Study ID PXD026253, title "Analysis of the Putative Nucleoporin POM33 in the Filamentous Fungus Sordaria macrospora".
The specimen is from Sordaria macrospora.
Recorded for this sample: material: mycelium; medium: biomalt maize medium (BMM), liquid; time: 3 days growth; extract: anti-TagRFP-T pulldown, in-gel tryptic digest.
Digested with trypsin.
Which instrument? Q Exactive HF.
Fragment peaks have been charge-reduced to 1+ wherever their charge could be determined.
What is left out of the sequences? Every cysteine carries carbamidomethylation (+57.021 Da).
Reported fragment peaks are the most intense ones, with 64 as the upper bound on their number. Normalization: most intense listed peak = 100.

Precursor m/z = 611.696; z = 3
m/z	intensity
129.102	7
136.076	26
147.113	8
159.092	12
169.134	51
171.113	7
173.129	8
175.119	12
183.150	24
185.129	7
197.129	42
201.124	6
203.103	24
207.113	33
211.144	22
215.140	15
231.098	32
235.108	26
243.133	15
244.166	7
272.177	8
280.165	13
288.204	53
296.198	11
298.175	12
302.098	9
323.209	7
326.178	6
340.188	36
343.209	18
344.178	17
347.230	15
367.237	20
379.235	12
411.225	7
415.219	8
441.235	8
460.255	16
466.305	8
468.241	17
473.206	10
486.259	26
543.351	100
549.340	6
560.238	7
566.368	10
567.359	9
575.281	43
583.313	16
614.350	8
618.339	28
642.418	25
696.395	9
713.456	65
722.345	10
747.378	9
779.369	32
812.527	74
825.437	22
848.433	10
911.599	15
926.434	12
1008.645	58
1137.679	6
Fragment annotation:
- y1-H2O+, 129.102
- y1+, 147.113
- internal-PV-CO, 169.134
- internal-VA, 171.113
- internal-VT-CO, 173.129
- internal-PI-CO, 183.150
- internal-LA, 185.129
- internal-PV, 197.129
- internal-VT, 201.124
- a2+, 203.103
- internal-PI, 211.144
- y4-NH3++, 215.140
- b2+, 231.098
- internal-EL, 243.133
- y5++, 272.177
- internal-PVT-H2O, 280.165
- internal-PVV, 296.198
- internal-PVT, 298.175
- internal-PIE, 340.188
- b3+, 344.178
- y3+, 347.230
- internal-PVVA, 367.237
- internal-APIE, 411.225
- b4+, 415.219
- internal-PVVAV, 466.305
- b5-H2O+, 468.241
- b5+, 486.259
- y5+, 543.351
- b6+, 583.313
- y6+, 642.418
- b7+, 696.395
- y7+, 713.456
- y8+, 812.527
- b8+, 825.437
- y9+, 911.599
- y10+, 1008.645
- y11+, 1137.679
Proposed peptides:
#1 TELAAPIEPVVAVPVTVK | firm, 99%
Formula: C85H145N19O25 | Monoisotopic mass: 1832.0659 Da | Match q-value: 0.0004 | Protein match: Reticulon-like protein (SMACR_00989, A0A8S8ZN34) | Precursor neutral mass: 1832.066 Da | Order taken from the database: T1-E2, P14-V15, T16-V17